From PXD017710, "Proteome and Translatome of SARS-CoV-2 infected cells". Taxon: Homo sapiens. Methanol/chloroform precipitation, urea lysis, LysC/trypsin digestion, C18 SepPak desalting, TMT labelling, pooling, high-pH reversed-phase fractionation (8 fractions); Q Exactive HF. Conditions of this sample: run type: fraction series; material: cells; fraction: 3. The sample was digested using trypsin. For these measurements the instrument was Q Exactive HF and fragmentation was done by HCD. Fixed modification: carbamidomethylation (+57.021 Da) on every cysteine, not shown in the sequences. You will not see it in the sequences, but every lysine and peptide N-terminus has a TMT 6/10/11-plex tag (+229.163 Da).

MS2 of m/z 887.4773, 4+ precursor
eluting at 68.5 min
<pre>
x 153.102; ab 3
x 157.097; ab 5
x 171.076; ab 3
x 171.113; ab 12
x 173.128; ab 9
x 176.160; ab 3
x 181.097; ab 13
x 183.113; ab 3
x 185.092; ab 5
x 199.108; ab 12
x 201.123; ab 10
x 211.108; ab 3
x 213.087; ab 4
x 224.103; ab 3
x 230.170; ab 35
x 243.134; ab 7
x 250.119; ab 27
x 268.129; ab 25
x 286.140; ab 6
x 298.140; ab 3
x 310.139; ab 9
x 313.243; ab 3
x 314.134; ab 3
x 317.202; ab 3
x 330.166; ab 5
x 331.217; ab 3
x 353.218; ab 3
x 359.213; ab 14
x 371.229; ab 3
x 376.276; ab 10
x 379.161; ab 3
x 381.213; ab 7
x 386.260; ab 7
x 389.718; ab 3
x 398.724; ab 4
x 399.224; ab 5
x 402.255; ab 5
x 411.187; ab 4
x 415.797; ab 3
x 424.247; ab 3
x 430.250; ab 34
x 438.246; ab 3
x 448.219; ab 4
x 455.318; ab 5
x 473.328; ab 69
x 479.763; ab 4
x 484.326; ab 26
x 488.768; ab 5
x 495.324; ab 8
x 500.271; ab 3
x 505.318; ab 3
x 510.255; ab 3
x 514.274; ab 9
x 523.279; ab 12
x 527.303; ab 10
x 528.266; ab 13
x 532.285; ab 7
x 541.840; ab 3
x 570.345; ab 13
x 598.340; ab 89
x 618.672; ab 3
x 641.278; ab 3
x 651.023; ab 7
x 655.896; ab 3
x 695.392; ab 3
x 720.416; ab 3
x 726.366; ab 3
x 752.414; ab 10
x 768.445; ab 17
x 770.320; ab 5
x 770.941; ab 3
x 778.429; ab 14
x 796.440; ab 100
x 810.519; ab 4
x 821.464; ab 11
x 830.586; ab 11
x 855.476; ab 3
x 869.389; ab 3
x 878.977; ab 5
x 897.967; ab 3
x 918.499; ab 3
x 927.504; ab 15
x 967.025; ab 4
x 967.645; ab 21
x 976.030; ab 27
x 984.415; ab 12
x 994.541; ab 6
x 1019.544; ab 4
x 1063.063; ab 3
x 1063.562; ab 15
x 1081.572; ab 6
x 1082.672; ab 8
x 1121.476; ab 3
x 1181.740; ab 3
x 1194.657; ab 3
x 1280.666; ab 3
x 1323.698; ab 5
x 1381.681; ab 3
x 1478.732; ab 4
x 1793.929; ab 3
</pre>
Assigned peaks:
mz,ion
376.276,y1
473.328,y2
830.586,y3
415.797,y3²⁺
967.645,y4
484.326,y4²⁺
1082.672,y5
541.840,y5²⁺
1181.740,y6
655.896,y7²⁺
720.416,y8²⁺
770.941,y9²⁺
821.464,y10²⁺
878.977,y11²⁺
927.504,y12²⁺
618.672,y12³⁺
976.030,y13²⁺
651.023,y13³⁺
1019.544,y14²⁺
1063.063,y15²⁺
1063.562,y26³⁺
359.213,b1
430.250,b2
527.303,b3
598.340,b4
695.392,b5
796.440,b6
994.541,b8
1081.572,b9
1194.657,b10
1323.698,b11
455.318,y2-H2O
918.499,y12-H2O²⁺
967.025,y13-H2O²⁺
778.429,b6-H2O
331.217,a1
402.255,a2
570.345,a4
768.445,a6
157.097,int(SP-CO)
171.113,int(PT-CO)
173.128,int(SL-CO)
181.097,int(PT-H2O)
183.113,int(SL-H2O)
185.092,int(SP)
199.108,int(PT)
201.123,int(SL)
213.087,int(PD)
243.134,int(LE)
268.129,int(PTS-H2O)
286.140,int(PTS)
310.139,int(PPD)
314.134,int(PDT)
330.166,int(SLE)
399.224,int(PTSL)
411.187,int(PPDT)
495.324,int(HK)
528.266,int(PTSLE)
641.278,int(PPDTTE)
230.170,intact tag
Proposed peptide: EAPAPTPTSLEVSSPPDTTEEVDHKPK
P(correct): 0.99
Modifications: only the fixed ones
Calculated monoisotopic mass: 3545.8710 Da
Mass error: +2.6 ppm
Bond coverage: 25 of 26
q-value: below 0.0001
From protein: Na(+)/H(+) exchange regulatory cofactor NHE-RF3 (PDZK1, Q5T2W1)
Order not fixed by the main ion series: P7-T8